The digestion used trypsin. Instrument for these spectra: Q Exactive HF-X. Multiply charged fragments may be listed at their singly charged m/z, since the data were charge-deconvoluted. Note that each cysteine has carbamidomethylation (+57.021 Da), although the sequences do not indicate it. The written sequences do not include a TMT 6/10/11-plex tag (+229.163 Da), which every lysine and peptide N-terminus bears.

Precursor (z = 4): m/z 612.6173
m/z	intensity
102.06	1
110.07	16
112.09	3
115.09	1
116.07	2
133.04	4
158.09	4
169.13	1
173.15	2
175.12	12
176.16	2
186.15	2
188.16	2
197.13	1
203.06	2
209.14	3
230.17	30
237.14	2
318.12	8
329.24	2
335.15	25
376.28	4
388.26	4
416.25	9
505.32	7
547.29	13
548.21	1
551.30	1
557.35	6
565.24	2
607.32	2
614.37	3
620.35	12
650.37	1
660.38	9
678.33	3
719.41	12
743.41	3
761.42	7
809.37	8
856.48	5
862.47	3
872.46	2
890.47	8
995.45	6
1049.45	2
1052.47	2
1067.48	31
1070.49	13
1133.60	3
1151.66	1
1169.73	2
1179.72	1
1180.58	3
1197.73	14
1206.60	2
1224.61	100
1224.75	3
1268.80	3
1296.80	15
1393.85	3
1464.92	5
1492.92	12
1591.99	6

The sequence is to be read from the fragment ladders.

For precursor m/z 612.6173 and charge 4+: neutral mass 2446.440 Da.

y series from the C-terminal end, starting value H2O + H+ (19.018):
y1 376.28: +357.26 = K(+229.16)
y2 505.32: +129.04 = E
y3 620.35: +115.03 = D
y4 719.41: +99.06 = V
y5 856.48: +137.07 = H
y 1151.66: +295.18 = an open gap
What is left from the last y ion to MH+: 1295.79 = an open gap

Take a proton (1.007) as the start and read the b series from the N-terminus:
b1 329.24: +328.23 = V with the terminal +229.16
b3 557.35: +228.11 = a gap that could be D + L/I, or E + V, or M + P
b4 614.37: +57.02 = G
b 1197.73: +583.36 = an open gap
b 1296.80: +99.07 = V
b 1393.85: +97.05 = P
b 1492.92: +99.07 = V
b 1591.99: +99.07 = V

Result: V[228.11]G[583.36]VPVVHVDEK, incomplete where a mass is shown.

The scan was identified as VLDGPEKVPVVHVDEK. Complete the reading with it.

228.11: LD, 228.111 by calculation
583.36: PEK(tmt), 583.353 by calculation
Total: 2446.440 Da calculated, 2446.440 Da from the precursor.

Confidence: 99%
What each peak is: 376.28 [y1 +K], 505.32 [y2 +E], 620.35 [y3 +D], 719.41 [y4 +V], 856.48 [y5 +H], 1151.66 [y8 +PVV], 329.24 [b1 +V], 557.35 [b3 +LD], 614.37 [b4 +G], 1197.73 [b7 +PEK], 1296.80 [b8 +V], 1393.85 [b9 +P], 1492.92 [b10 +V], 1591.99 [b11 +V], 1179.72 [b7-H2O], 1169.73 [a7], 1268.80 [a8], 1464.92 [a10], 102.06 [Imm-E], 110.07 [Imm-H], 230.17 [cleaved tag]